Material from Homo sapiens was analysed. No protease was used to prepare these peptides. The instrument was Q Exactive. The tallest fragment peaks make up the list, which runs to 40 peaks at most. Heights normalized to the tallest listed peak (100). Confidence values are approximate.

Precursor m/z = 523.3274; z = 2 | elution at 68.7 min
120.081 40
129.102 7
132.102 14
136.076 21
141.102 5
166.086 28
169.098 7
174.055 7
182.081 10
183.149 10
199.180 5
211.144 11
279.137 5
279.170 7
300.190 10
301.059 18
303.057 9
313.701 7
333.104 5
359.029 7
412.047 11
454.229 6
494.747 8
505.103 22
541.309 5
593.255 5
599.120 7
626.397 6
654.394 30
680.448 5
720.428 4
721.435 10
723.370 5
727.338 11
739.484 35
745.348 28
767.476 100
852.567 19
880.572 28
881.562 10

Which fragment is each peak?
166.086: y1 +F
279.170: y2 +L
541.309: b5
654.394: b6 +L
767.476: b7 +L
626.397: a6
739.484: a7
680.448: internal PSRILL
120.081: imm(F)

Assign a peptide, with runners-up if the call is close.
SPSRILLLF
Estimated confidence: highly likely
Alternatives: nothing close

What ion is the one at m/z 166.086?
The peak at m/z 166.086 is y1: the last residue (F), charge 1+.

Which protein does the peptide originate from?
NFATC2-interacting protein (NFATC2IP, Q8NCF5), residues 300 to 308.

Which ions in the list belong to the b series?
b5, b6 and b7.

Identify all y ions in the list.
y1 and y2.